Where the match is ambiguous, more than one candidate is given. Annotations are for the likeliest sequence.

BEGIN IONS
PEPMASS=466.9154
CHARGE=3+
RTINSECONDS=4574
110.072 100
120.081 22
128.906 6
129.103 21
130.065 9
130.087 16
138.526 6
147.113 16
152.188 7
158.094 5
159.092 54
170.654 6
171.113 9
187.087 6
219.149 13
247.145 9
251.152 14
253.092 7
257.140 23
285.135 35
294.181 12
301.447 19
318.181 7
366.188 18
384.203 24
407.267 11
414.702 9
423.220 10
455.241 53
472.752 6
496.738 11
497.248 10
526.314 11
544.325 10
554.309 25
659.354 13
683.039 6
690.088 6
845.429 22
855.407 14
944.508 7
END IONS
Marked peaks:
- 110.072: imm. H
- 120.081: imm. F
- 129.103: y1-H2O
- 130.087: y1-NH3
- 147.113: y1
- 159.092: imm. W
- 171.113: int VA
- 219.149: int FV-CO
- 247.145: int FV
- 251.152: int HL
- 253.092: int DH
- 257.140: a2
- 285.135: b2
- 294.181: y2
- 318.181: int FVA
- 366.188: b3-H2O
- 384.203: b3
- 407.267: y3
- 414.702: y6-NH3(2+)
- 423.220: y6(2+)
- 455.241: b4
- 472.752: y7(2+)
- 496.738: b8(2+)
- 526.314: y4-H2O
- 544.325: y4
- 554.309: b5
- 659.354: y5
- 845.429: y6
- 855.407: b7
- 944.508: y7
Possible sequences:
1. HFVAVWDHLFK [firm]
Mods: none; Theoretical neutral mass: 1397.7244 Da; Share of listed intensity explained: 88%; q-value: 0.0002; Source protein: Cytochrome P450 (cyp27a3, B0UYB4); Protein positions: 259-269; Protein's organism: Danio rerio

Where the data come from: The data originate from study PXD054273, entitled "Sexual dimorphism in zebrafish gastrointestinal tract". organism=Danio rerio. Experimental condition: material: gastrointestinal tract. The proteins underwent trypsin digestion. MS instrument: Q Exactive HF | fragmentation: HCD.